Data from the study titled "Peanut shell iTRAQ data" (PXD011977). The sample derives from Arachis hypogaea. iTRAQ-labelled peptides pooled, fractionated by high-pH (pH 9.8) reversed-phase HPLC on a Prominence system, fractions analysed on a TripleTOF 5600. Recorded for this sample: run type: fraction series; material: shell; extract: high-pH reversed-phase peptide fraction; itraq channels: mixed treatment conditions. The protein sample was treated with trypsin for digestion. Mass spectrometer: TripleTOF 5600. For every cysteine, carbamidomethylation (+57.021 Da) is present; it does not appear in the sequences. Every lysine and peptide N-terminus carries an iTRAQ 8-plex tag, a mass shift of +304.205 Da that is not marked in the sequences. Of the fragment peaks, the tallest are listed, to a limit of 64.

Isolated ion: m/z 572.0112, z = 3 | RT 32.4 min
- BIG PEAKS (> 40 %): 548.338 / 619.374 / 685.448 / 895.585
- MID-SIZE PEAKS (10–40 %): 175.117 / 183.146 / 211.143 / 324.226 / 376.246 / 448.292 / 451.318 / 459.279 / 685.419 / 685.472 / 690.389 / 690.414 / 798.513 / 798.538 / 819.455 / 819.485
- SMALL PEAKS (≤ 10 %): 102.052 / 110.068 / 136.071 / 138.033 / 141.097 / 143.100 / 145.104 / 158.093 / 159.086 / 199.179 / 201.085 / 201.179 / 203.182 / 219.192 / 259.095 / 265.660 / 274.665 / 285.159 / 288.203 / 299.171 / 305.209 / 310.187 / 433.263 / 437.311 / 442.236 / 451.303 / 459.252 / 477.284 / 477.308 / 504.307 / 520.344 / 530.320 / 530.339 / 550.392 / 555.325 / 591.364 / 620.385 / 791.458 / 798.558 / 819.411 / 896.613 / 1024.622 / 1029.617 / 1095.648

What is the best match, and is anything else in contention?
ATAAAEPLLLNAVR
Confidence: firm, 99%
Other contenders: none found

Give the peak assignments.
158.093: y1-17
175.117: y1
211.143: internal-PL
285.159: internal-NAV
299.171: internal-LNA
376.246: b1
437.311: internal-PLLL
442.236: y4-17
448.292: y8^2+
459.279: b2-18
504.307: y9-17^2+
520.344: a3
530.320: b3-18
548.338: b3
555.325: y5-17
619.374: b4
685.448: y6
690.414: b5
791.458: a6
798.513: y7
819.455: b6
895.585: y8
1024.622: y9
1095.648: y10